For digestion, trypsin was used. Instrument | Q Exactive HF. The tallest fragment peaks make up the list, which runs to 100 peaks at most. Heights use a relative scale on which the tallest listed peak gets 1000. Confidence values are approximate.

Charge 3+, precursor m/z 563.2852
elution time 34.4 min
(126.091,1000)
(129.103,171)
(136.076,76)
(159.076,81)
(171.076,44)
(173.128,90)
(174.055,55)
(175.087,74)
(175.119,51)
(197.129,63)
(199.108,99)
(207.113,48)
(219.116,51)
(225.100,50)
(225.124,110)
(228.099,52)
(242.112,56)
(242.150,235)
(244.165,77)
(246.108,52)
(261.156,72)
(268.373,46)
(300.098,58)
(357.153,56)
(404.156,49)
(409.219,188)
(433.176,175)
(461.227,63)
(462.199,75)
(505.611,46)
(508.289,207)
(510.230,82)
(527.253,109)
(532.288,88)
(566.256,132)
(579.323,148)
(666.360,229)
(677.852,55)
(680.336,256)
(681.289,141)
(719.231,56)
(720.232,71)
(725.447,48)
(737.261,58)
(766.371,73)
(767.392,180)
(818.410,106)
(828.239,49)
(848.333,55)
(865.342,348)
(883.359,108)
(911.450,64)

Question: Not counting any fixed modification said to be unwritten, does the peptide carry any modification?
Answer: Yes, it carries acetylation on K6.

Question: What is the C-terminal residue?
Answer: Arginine, written R.

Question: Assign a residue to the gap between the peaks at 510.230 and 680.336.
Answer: Observed difference: 170.106. Matching residue: lysine (K) with acetylation. Residue mass: 170.106.

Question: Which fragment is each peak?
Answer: 175.119 (y(1) +R), 409.219 (y(3) +SF), 508.289 (y(4) +V), 579.323 (y(5) +A), 666.360 (y(6) +S), 767.392 (y(7) +T), 911.450 (y(9) +GS), 510.230 (b(5)), 680.336 (b(6) +K(+42.01)), 461.227 (b(9)++ +PGS), 228.099 (int GST-H2O), 242.112 (int PGS), 246.108 (int GST), 126.091 (imm. K(ac)-NH3)

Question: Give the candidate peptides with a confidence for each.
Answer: VAHSDK(+42.01)PGSTSAVSFR, 0.99

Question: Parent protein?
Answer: Vesicle-associated membrane protein-associated protein A (Vapa, Q9WV55), residues 206 to 221.

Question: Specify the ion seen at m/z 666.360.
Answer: Ion y(6) is the peak at m/z 666.360: the last 6 residues (SAVSFR), charge 1+.